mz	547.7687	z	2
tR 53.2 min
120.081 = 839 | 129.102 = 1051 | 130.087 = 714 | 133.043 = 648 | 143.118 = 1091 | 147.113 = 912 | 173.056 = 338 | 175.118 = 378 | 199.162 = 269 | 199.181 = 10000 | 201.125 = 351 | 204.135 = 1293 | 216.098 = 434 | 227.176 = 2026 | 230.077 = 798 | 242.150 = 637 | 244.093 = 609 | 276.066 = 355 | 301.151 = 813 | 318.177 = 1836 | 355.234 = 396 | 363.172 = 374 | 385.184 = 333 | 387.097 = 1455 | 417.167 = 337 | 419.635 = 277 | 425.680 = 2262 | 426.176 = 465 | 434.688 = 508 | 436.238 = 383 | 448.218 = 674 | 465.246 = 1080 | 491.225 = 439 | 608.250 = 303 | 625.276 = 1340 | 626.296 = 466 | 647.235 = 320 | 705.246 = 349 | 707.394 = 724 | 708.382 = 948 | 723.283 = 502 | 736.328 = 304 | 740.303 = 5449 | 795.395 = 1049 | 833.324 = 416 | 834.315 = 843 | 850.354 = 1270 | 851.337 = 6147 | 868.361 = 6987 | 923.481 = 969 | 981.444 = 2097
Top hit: LLQDC[Carbamidomethyl]FNGK
Estimated probability: 0.99
PTMs: carbamidomethylation on C5 | Formula: C47H75N13O15S | Calculated mass: 1093.5226 Da | Bond coverage: 8 of 8 | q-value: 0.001 | Order taken from the database: none
Peak annotations: 147.113 = y1, 204.135 = y2, 318.177 = y3, 465.246 = y4, 625.276 = y5, 740.303 = y6, 868.361 = y7, 434.688 = y7^2, 981.444 = y8, 491.225 = y8^2, 227.176 = b2, 355.234 = b3, 129.102 = y1-18, 130.087 = y1-17, 301.151 = y3-17, 448.218 = y4-17, 608.250 = y5-17, 723.283 = y6-17, 850.354 = y7-18, 851.337 = y7-17, 425.680 = y7-18^2, 199.181 = a2, 216.098 = QD-28 internal, 242.150 = LQ internal, 244.093 = QD internal, 276.066 = DC[Carbamidomethyl] internal, 120.081 = F immonium, 133.043 = C(cam) immonium

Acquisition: Species in the dataset: Ramazzottius varieornatus and Hypsibius exemplaris. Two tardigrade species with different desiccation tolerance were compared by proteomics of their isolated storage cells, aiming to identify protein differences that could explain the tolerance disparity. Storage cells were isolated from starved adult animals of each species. Sample details: material: storage cells; treatment: starved 48 h. The enzyme used for digestion was trypsin. The peptide ions were fragmented by HCD; the mass spectrometer was Orbitrap Exploris 480.